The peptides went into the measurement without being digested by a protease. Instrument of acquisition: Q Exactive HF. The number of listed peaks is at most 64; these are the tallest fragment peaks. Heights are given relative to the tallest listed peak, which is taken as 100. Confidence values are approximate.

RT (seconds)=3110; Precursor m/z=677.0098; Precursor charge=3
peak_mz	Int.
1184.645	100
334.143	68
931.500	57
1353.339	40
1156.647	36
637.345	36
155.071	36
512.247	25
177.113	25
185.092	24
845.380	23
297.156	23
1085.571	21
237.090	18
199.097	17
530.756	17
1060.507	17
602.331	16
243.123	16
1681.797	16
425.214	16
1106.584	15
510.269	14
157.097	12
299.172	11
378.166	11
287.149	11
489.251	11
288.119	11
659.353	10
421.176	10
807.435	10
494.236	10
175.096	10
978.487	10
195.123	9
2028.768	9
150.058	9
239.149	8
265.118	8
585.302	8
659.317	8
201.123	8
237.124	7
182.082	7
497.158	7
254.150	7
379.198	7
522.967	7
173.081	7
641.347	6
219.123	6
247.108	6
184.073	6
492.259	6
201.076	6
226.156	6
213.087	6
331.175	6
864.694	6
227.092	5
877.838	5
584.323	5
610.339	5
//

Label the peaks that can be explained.
150.058 [y1], 237.090 [y2], 237.124 [a2], 247.108 [b2-H2O], 254.150 [internal PGV], 265.118 [b2], 297.156 [internal PAQ], 334.143 [y3], 421.176 [y4], 425.214 [internal PAQQ], 512.247 [internal PAQQS], 641.347 [b12++], 845.380 [y8], 931.500 [b8], 1085.571 [b10], 1156.647 [a11], 1184.645 [b11]

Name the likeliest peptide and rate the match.
YTLPRQATPGVPAQQSPSM (high, 99%)